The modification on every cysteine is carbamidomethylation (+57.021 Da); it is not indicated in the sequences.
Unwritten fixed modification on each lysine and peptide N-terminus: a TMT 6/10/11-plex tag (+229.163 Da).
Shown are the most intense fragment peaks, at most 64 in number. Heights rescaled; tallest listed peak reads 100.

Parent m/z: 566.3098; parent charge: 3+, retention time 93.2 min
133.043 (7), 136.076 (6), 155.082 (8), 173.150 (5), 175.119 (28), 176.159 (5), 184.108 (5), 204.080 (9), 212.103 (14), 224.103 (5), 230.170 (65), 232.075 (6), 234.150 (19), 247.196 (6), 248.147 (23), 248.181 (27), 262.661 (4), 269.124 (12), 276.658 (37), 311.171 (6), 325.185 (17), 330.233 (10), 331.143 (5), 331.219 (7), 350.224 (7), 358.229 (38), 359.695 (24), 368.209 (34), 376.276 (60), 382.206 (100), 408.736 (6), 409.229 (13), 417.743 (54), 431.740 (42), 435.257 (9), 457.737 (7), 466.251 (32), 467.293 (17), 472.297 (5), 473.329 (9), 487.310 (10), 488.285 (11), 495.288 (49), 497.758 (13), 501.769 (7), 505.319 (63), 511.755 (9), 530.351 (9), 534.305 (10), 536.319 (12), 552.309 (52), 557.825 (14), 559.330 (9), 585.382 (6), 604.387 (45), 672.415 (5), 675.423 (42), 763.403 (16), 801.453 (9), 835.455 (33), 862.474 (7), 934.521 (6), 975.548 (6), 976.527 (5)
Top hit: QHGPNVCAVQ[+0.9840]K
Estimated confidence: very high
Modified residues: deamidation on Q10; Elemental formula: C67[13C]8H123N19[15N]2O21S; Monoisotopic mass: 1695.9132 Da; Explained intensity: 65%; Neutral mass: 1695.908 Da
Assigned peaks: 382.206 [b5++]; 230.170 [whole tag]; 505.319 [y2]; 376.276 [y1]; 552.309 [b3]; 495.288 [b2]; 604.387 [y3]; 675.423 [y4]; 431.740 [b6++]; 358.229 [b1]; 276.658 [b3++]; 835.455 [y5]; 248.147 [b2++]; 325.185 [b4++]; 467.293 [a2]; 763.403 [b5]; 212.103 [PN internal]; 269.124 [GPN internal]; 330.233 [a1]; 487.310 [y2-H2O]; 511.755 [b7++]; 204.080 [CA-CO internal]; 155.082 [GP internal]; 862.474 [b6]; 133.043 [Imm-C(cam)]; 232.075 [CA internal]; 934.521 [y6]; 311.171 [PNV internal]; 184.108 [PN-CO internal]; 331.143 [VCA internal]

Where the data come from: The sample was sourced from Homo sapiens. Conditions of this sample: material: lung tissue; clinical group: never-smoker lung adenocarcinoma without EGFR or ALK alteration; extract: tryptic peptides, high-pH reversed-phase fraction, global proteome; fraction: 10. Proteolysis was carried out with trypsin. Instrument = Q Exactive; fragmentation = HCD.